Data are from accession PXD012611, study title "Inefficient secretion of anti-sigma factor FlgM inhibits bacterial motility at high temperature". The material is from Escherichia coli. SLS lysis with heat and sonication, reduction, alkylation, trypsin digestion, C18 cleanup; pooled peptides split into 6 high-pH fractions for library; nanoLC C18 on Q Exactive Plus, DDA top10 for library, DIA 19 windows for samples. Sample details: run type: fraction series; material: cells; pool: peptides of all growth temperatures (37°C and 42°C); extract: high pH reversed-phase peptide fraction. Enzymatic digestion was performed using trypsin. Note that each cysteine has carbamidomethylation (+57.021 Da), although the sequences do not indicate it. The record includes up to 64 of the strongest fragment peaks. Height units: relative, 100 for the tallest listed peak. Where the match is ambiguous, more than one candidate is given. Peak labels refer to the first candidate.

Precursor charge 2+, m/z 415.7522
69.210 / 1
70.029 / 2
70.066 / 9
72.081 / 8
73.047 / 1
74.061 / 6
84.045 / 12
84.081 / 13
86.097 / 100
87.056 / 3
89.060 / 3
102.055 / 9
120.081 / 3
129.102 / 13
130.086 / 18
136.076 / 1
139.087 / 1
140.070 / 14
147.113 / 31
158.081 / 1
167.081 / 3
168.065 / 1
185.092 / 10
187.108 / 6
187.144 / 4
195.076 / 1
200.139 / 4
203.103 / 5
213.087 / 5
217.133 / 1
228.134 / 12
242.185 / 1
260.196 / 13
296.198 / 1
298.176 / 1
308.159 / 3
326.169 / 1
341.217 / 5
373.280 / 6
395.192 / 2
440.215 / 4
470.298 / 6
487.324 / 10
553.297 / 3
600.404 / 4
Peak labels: [(74.061, "immonium T"), (84.045, "immonium E-H2O"), (84.081, "immonium K-NH3"), (86.097, "immonium L/I"), (87.056, "immonium N"), (102.055, "a1"), (129.102, "y1-H2O"), (130.086, "y1-NH3"), (147.113, "y1"), (200.139, "internal LN-CO"), (203.103, "a2"), (213.087, "b2-H2O"), (228.134, "internal LN"), (242.185, "y2-H2O"), (260.196, "y2"), (326.169, "b3-H2O"), (341.217, "internal LNL"), (373.280, "y3"), (440.215, "b4-H2O"), (470.298, "y4-NH3"), (487.324, "y4"), (553.297, "b5-H2O"), (600.404, "y5")]
Best match: ETLNLLK
How sure: near certain
Other candidates: nothing close
PTMs: none
Molecular formula: C37H67N9O12
Calculated monoisotopic mass: 829.4909 Da
Precursor mass error: -1.3 ppm
Matched intensity: 78%
Bond coverage: 5 of 6
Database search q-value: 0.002
Taxon: Escherichia coli
Neutral mass: 829.490 Da